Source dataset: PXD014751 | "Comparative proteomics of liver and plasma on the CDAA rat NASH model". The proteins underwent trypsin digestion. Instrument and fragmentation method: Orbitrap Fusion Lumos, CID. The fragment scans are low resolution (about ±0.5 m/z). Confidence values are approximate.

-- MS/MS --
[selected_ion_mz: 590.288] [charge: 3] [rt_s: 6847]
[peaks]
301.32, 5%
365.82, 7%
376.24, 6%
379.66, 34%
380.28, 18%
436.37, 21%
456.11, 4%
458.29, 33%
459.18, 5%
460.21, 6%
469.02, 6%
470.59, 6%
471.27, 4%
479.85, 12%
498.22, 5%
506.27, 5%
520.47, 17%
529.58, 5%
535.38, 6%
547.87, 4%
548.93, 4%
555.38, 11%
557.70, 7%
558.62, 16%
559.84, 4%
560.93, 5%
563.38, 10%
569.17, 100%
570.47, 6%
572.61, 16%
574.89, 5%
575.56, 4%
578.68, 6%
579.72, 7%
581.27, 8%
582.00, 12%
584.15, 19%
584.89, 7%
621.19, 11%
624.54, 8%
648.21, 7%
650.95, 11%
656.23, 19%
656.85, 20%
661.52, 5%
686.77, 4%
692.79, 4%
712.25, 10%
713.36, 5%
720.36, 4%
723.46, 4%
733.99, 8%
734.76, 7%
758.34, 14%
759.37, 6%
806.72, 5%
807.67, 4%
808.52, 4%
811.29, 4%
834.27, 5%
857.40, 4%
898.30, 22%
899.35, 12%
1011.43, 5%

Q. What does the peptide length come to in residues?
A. The peptide has 12 residues.

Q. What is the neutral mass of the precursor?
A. In daltons, 1767.842, from (m/z − 1.00728) × 3.

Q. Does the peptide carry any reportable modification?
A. Yep: a TMT 6/10/11-plex tag on the N-terminus, oxidation on M10 and oxidation on M11.

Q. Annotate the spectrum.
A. {"379.66": "b4++", "436.37": "b5++", "458.29": "b2", "459.18": "b2 isotope", "479.85": "b6++", "506.27": "y8++", "520.47": "b7-H2O++", "574.89": "y9++", "584.15": "y4", "621.19": "b3", "650.95": "b9++", "656.23": "y10++", "712.25": "y5", "713.36": "y5 isotope", "758.34": "b4", "759.37": "b4 isotope", "811.29": "y6", "898.30": "y7", "899.35": "y7 isotope", "1011.43": "y8"}

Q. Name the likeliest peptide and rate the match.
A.
#1 (tmt)-LDYHISVQDM(ox)M(ox)R [99%]

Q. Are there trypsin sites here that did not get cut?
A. None present.